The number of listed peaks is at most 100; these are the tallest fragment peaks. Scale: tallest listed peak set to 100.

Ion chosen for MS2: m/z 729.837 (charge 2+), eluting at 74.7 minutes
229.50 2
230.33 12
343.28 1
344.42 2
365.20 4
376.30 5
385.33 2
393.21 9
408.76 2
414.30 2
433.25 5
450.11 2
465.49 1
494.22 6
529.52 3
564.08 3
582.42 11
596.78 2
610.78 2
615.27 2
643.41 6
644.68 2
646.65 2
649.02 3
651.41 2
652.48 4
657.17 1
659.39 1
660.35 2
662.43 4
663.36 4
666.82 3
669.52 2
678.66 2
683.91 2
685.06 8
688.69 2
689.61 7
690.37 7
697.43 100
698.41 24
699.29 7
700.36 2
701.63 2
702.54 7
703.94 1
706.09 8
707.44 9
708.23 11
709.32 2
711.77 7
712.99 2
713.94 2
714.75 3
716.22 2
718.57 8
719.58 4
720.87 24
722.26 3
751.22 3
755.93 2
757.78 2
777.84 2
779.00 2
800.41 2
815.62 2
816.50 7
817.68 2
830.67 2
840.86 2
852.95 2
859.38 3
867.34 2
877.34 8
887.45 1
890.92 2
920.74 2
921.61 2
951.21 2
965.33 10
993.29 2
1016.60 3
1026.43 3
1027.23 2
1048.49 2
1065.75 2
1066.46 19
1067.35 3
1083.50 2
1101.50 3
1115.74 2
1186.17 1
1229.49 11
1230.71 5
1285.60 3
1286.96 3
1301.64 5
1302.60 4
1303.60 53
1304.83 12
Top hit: [+229.1629]-YTC[+45.9877]SFC[+45.9877]GK[+229.1629] (confidence 99%)
Mods: a TMT 6/10/11-plex tag on the N-terminus, methylthio (MMTS) blocking on C3, methylthio (MMTS) blocking on C6 and a TMT 6/10/11-plex tag on K8; Elemental formula: C57[13C]8H101N11[15N]2O16S4; Calculated monoisotopic mass: 1457.6581 Da; Cleavages seen: 6 of 7; Precursor neutral mass: 1457.659 Da
Peak labels: 720.87: parent-H2O(2+), 1066.46: y7, 582.42: y3, 965.33: y6, 393.21: b1, 877.34: b5, 816.50: y5, 494.22: b2, 643.41: b3, 376.30: y1, 433.25: y2, 1026.43: b6, 1067.35: y7 isotope, 859.38: b5-H2O, 615.27: a3, 817.68: y5 isotope

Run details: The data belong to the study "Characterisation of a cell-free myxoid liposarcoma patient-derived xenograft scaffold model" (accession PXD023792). The sample material stems from Homo sapiens. Conditions of this sample: material: decellularised tumour scaffold; clinical group: myxoid liposarcoma. Cleaved with trypsin. Instrument used: Orbitrap Fusion. Fragmentation used: CID. Fragments were measured at unit resolution, so match them within 0.5 m/z.